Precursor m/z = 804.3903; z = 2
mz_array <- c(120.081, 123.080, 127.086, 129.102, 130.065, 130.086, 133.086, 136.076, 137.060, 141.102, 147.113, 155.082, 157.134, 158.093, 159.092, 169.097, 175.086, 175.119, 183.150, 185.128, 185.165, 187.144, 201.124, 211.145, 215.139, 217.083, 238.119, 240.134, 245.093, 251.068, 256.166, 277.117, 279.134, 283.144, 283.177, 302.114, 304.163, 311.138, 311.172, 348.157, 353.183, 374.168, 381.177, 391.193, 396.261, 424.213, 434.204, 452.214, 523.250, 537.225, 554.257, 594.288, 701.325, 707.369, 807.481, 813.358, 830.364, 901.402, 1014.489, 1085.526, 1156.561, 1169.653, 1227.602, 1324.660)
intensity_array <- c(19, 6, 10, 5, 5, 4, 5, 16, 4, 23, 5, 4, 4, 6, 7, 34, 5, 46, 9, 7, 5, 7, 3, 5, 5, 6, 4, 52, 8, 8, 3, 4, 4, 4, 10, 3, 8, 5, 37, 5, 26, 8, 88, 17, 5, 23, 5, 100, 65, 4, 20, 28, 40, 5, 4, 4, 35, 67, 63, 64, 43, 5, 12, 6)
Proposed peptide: [-17.0265]-QTAPAAALAEFYSER (prob. 0.99)
Molecular formula: C72H106N18O24
Precursor error: +2.1 ppm
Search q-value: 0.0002
Protein's organism: Salpingoeca rosetta
Observed mass: 1606.766 Da
Order not fixed by the main ion series: Q1-A3
Annotated peaks:
452.214 → b5
381.177 → b4
901.402 → y7
523.250 → b6
1085.526 → y9
1014.489 → y8
240.134 → int. APA
175.119 → y1
1156.561 → y10
701.325 → y5
311.172 → int. APAA
830.364 → y6
169.097 → int. AP
594.288 → b7
353.183 → a4
141.102 → int. AP-CO
554.257 → y4
120.081 → F immonium
391.193 → y3
136.076 → Y immonium
1227.602 → y11
304.163 → y2
374.168 → y3-NH3
185.128 → int. AL
217.083 → int. SE
1324.660 → y12
158.093 → y1-NH3
707.369 → b8
348.157 → int. AEF
434.204 → b5-H2O
311.138 → int. FY
157.134 → int. AL-CO
277.117 → int. EF
537.225 → y4-NH3
283.144 → int. FY-CO
256.166 → int. AAL

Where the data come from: The enzyme used for digestion was trypsin.